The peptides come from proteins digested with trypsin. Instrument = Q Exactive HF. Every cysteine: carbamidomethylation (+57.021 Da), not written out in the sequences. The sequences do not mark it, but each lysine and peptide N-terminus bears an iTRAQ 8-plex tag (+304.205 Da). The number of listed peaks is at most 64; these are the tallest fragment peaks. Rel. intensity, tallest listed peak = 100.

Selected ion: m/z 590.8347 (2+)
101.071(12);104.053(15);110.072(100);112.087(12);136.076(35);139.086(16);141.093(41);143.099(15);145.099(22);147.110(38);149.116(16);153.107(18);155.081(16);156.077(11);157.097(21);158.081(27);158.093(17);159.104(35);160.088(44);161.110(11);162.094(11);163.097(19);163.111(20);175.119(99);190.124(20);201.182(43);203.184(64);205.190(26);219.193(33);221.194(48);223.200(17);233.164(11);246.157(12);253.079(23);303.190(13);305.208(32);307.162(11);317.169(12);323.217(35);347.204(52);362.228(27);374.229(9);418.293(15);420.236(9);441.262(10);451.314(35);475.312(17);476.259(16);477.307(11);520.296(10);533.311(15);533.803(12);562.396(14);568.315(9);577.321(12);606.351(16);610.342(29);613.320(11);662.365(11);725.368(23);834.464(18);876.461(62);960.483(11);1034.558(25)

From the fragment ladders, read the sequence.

The precursor at m/z 590.8347 with charge 2+ has a neutral mass of 1179.655 Da.

y ladder (C-terminus first), start = water + proton (19.018):
y1 175.119: +156.101 = R
y2 246.157: +71.038 = A
y3 347.204: +101.047 = T
Gap from the last y ion to MH+: 833.46 = residues left unassigned

b series | from N-terminus | start H+ (1.007):
b1 362.228: +361.221 = G with the terminal +304.21
b2 475.312: +113.084 = L/I
b3 606.351: +131.039 = M
b5 834.464: +228.113 = a gap (could be D + L/I, or E + V, or M + P, in either order)
What is left from the last b ion to MH+ less water: 328.19 = residues left unassigned

Sequence with mass gaps: GLM[228.113 Da]TAR. Read L as L or I.

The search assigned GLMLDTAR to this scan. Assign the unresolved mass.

The gap of 228.113 is LD, calculated 228.111.
Peptide mass: 1179.659 Da (calculated).

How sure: secure
Marked peaks: 104.053 = imm. M, 112.087 = imm. R-NH3, 158.093 = y_1-NH3, 175.119 = y_1, 246.157 = y_2, 347.204 = y_3, 362.228 = b_1, 475.312 = b_2, 606.351 = b_3, 834.464 = b_5